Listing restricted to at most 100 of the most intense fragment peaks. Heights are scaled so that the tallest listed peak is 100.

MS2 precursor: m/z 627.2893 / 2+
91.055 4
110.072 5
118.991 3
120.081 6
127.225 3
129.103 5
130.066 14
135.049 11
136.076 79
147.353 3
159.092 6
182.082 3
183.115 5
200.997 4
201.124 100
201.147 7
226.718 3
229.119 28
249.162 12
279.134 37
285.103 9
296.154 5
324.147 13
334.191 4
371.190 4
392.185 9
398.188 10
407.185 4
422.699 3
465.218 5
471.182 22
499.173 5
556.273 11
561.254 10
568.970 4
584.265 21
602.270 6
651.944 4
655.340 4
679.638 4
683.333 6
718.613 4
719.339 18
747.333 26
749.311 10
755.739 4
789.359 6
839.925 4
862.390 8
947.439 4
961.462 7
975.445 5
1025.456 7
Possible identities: {"DLYLM(ox)HWPY": 0.99}
Error: +4.3 ppm | Cleavages seen: 7 of 8 | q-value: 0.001 | Protein: Aldo-keto reductase family 1 member A1 (AKR1A1, P14550) | Protein positions: 108-116 | Protein's organism: Homo sapiens
Peaks accounted for: {"Imm-H": 110.072, "Imm-Y": 136.076, "Imm-W": 159.092, "y1": 182.082, "a2": 201.124, "b2": 229.119, "y2": 279.134, "internal-M(ox)H": 285.103, "internal-HW": 324.147, "b3": 392.185, "internal-LM(ox)H": 398.188, "y3": 465.218, "internal-M(ox)HW": 471.182, "internal-YLM(ox)H": 561.254, "y4-H2O": 584.265, "y4": 602.270, "y5": 749.311, "b6": 789.359, "y6": 862.390, "y7-CH4SO": 961.462, "b7": 975.445, "y7": 1025.456}

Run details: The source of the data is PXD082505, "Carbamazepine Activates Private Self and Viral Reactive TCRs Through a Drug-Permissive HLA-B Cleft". Source organism: Homo sapiens. Recorded for this sample: strain: 721.221 B-lymphoblastoid cell line (monoallelic HLA); material: cells; genotype: HLA-B*15:02; treatment: no drug; extract: HLA class I-bound peptides (W6/32 immunoprecipitation, acid elution). Enzyme field: none; sample not digested. Measured on Orbitrap Fusion (HCD).